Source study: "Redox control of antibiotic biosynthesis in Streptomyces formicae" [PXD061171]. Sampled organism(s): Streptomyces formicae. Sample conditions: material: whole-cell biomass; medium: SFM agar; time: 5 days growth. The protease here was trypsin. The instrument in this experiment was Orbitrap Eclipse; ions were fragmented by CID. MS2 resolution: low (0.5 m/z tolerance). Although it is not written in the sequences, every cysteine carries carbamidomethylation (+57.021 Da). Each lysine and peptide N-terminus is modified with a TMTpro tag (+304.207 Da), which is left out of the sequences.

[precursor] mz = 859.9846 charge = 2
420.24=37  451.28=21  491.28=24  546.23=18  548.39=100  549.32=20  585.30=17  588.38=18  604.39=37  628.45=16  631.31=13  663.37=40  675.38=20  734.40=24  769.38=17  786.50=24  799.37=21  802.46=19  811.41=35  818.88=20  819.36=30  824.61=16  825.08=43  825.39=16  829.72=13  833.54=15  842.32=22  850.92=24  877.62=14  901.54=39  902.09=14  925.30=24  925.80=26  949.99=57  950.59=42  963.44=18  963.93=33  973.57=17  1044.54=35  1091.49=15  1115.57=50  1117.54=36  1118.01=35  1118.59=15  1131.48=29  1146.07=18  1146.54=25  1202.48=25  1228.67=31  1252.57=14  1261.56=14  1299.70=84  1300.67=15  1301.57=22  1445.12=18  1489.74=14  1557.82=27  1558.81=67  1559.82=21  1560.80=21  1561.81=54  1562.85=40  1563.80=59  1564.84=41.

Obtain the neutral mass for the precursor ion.
1717.955 Da, obtained as 2 × (m/z − 1.00728).

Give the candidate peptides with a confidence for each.
DALAASEEVALVAR [99%]

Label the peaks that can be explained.
1299.70: y13+; 1115.57: y11+; 420.24: b1+; 604.39: b3+; 1044.54: y10+; 1228.67: y12+; 491.28: b2+; 850.92: prec-H2O++; 675.38: b4+; 973.57: y9+; 628.45: y6+; 833.54: b6+; 1300.67: y13+ 13C; 1091.49: b8+; 1261.56: b10+

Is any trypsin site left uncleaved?
No site was missed.

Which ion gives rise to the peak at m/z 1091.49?
The ion b8+ accounts for m/z 1091.49: the first 8 residues (DALAASEE), charge 1+.

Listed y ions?
y6, y9, y10, y11, y12 and y13.

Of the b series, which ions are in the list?
b1, b2, b3, b4, b6, b8 and b10.